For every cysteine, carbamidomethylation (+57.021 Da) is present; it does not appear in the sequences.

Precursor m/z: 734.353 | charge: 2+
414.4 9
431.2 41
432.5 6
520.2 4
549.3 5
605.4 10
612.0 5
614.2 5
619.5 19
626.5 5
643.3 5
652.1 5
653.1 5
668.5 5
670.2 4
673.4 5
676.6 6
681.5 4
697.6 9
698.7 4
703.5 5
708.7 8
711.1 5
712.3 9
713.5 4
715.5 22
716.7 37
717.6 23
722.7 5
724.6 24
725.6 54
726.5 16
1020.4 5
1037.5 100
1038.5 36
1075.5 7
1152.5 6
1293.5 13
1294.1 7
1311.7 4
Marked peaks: none
Peptide call: unassigned

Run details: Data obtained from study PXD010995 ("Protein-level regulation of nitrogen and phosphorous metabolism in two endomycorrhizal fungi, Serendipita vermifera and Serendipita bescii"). Species sampled: Serendipita vermifera MAFF 305830. The sample: method: 2D LC-MS/MS, LTQ Orbitrap. The enzyme used for digestion was trypsin. Fragment tolerance: 0.5 m/z.